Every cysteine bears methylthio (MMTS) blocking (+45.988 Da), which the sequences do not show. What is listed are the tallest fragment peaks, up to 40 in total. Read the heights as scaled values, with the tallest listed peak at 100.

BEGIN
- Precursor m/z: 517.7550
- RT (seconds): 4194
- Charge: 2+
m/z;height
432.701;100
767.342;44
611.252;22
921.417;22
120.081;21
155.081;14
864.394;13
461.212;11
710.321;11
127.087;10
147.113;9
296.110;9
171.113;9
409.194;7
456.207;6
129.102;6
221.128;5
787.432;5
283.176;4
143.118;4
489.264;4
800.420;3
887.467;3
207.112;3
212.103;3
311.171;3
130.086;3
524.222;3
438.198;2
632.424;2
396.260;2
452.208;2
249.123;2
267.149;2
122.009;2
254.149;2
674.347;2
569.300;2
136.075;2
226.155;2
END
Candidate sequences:
1) LGPGVSDICK, probability 0.99
Mods: only the fixed ones; Monoisotopic mass: 1033.4936 Da; Error: +1.7 ppm; Matched intensity: 81%; Bond coverage: 9 of 9; Protein's organism: Rattus norvegicus; Observed mass: 1033.495 Da
Identified fragments: 127.09: GP-CO internal, 129.10: y1-H2O, 130.09: y1-NH3, 143.12: a2, 147.11: y1, 155.08: GP internal, 171.11: b2, 212.10: GPG internal, 254.15: PGV internal, 296.11: y2, 311.17: GPGV internal, 409.19: y3, 432.70: y8++, 452.21: y9-H2O++, 456.21: PGVSD internal, 461.21: y9++, 524.22: y4, 611.25: y5, 710.32: y6, 767.34: y7, 864.39: y8, 921.42: y9

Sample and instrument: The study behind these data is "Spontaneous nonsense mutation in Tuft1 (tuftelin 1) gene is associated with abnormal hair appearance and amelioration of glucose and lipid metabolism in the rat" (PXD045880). Derived from Rattus norvegicus. The sample: strain: BXH6 recombinant inbred; material: liver; genotype: wild type. For digestion, trypsin was used. Instrument and fragmentation method: Orbitrap Exploris 480, HCD.